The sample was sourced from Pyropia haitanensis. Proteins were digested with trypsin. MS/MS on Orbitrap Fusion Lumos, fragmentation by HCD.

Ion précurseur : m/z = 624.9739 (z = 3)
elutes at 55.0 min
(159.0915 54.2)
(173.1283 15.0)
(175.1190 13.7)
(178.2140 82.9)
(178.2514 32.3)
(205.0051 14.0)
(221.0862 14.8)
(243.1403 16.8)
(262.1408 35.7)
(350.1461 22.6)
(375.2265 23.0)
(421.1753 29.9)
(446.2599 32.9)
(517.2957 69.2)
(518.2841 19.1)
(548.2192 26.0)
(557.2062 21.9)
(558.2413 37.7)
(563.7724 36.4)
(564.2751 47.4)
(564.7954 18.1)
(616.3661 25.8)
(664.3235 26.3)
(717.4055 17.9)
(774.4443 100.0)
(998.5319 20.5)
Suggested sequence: ESYWYQELGTVAAIDK (0.60); or ESYWYQEIGTVAAIDK (0.25)
The sequence fits with Ile and with Leu.
Precursor neutral mass: 1871.900 Da
What each peak is (top candidate):
| m/z | ion |
|---|---|
| 774.4443 | y8 |
| 517.2957 | y5 |
| 159.0915 | imm W |
| 262.1408 | y2 |
| 446.2599 | y4 |
| 548.2192 | b4-H2O |
| 616.3661 | y6 |
| 375.2265 | y3 |
| 998.5319 | y10-H2O |
| 717.4055 | y7 |